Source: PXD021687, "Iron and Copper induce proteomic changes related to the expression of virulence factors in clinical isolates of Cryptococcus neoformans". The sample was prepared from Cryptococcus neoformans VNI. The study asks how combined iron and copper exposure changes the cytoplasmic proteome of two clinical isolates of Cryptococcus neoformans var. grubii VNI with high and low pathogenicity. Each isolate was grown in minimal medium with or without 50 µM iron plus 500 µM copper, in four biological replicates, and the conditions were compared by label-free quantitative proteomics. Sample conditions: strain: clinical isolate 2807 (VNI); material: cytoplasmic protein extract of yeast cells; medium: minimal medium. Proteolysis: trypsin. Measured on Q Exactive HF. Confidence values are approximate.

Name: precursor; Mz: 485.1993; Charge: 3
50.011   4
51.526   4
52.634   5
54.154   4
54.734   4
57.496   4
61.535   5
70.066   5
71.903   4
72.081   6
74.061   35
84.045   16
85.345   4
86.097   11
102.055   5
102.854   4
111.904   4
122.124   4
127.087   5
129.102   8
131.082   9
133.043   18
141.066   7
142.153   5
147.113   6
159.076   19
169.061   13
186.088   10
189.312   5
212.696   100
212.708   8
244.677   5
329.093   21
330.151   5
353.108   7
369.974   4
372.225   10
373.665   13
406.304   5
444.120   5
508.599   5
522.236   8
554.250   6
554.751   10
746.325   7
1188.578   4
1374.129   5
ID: EGC(+57.02)DFVSHGC(+57.02)TGK
P(correct): 90%
Mods: carbamidomethylation on C3 and carbamidomethylation on C10 | Intensity explained: 41% | Bonds covered: 5 of 12 | Measured neutral mass: 1452.576 Da
Matched peaks: immonium V 72.081; y1(2+) 74.061; immonium E-H2O 84.045; a1 102.055; y1-H2O 129.102; immonium C(cam) 133.043; y1 147.113; a2 159.076; b2-H2O 169.061; b3-H2O 329.093; y6(2+) 330.151; y7(2+) 373.665; b4-H2O 444.120; y5 522.236; y10(2+) 554.250; y7 746.325